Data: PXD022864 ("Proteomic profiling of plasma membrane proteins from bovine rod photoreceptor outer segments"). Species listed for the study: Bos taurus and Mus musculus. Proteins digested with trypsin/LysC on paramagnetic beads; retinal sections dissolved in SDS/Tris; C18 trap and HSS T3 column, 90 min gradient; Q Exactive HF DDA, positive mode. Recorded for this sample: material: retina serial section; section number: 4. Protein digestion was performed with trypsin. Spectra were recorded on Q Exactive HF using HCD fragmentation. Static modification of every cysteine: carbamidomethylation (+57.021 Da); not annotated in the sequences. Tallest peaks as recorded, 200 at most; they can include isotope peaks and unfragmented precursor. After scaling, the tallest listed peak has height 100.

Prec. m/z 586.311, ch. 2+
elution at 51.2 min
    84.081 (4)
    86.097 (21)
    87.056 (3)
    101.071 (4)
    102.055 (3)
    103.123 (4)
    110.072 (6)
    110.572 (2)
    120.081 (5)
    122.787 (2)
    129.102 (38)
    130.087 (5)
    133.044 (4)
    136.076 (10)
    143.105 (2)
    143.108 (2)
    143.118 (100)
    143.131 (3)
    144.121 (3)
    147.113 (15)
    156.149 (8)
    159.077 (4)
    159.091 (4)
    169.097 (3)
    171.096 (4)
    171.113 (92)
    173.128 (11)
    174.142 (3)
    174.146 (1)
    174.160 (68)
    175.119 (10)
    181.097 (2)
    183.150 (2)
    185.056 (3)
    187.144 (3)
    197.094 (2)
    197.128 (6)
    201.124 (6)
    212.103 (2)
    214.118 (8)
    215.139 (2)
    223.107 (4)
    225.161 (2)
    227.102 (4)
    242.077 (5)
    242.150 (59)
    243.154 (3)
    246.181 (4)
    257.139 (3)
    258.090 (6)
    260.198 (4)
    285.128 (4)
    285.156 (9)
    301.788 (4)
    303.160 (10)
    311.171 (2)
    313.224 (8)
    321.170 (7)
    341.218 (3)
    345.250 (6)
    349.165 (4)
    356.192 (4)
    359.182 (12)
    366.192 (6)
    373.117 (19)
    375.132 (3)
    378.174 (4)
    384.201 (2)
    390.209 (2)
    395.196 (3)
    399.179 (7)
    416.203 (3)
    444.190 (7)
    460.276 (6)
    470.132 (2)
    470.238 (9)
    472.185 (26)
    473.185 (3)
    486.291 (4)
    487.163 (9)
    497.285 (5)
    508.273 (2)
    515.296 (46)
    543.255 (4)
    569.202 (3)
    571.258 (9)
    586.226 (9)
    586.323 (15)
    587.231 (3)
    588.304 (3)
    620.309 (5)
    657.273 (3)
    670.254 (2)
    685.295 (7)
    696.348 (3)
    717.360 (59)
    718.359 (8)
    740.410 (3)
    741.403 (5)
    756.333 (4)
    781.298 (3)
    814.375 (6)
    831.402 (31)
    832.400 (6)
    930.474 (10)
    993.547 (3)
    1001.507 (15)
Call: AVAVNPCDVVK (almost certain)
PTMs: only the fixed ones | Chemical formula: C50H86N14O16S | Intensity explained: 58% | Bonds covered: 9 of 10 | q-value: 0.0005
Marked peaks:
- y(1) +K, 147.113
- y(2) +V, 246.181
- y(3) +V, 345.250
- y(4) +D, 460.276
- y(5) +C, 620.309
- y(6) +P, 717.360
- y(6)++, 359.182
- y(7) +N, 831.402
- y(7)++, 416.203
- y(8) +V, 930.474
- y(9) +A, 1001.507
- b(2) +AV, 171.113
- b(3) +A, 242.150
- b(4) +V, 341.218
- y(1)-H2O, 129.102
- y(1)-NH3, 130.087
- y(7)-NH3, 814.375
- a(2), 143.118
- a(4), 313.224
- int. NP, 212.103
- int. VN, 214.118
- int. PC, 258.090
- int. AVN, 285.156
- int. VNP, 311.171
- int. PCD, 373.117
- int. CDV, 375.132
- int. PCDV, 472.185
- int. NPCD, 487.163
- int. PCDVV, 571.258
- imm. K-NH3, 84.081
- imm. N, 87.056
- imm. C(cam), 133.044
- a(2) isotope, 144.121
- b(3) isotope, 243.154
- int. PCDV isotope, 473.185
- y(6) isotope, 718.359
- y(7) isotope, 832.400